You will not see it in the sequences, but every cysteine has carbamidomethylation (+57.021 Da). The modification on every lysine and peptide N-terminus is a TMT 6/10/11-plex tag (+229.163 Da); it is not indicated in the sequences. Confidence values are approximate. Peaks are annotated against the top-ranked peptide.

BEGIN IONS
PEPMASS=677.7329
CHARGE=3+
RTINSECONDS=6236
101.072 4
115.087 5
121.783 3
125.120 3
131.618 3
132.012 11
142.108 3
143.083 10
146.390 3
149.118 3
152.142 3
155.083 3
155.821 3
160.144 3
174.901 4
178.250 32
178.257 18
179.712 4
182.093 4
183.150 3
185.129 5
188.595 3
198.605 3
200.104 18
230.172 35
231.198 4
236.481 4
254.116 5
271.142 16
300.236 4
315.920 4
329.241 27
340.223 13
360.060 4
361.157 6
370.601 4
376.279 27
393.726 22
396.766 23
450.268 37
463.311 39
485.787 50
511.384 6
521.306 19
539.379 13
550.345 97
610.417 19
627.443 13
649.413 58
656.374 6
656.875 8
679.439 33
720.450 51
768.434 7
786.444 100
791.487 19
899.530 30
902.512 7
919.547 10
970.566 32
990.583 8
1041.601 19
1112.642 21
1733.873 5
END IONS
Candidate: unidentified
Measured neutral mass: 2030.177 Da

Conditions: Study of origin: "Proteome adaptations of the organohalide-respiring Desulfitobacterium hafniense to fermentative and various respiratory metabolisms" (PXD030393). The sample under study is from Desulfitobacterium hafniense DCB-2. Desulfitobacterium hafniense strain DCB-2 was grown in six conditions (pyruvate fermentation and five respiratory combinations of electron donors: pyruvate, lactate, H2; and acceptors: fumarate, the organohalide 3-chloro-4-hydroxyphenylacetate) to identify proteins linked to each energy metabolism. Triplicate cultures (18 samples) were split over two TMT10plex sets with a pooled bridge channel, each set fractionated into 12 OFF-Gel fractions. Sample details: strain: DCB-2; material: cells; extract: OFF-Gel peptide fraction; fraction: 11. Proteins were cut into peptides with trypsin. Instrument: Orbitrap Fusion Lumos (fragmentation by HCD).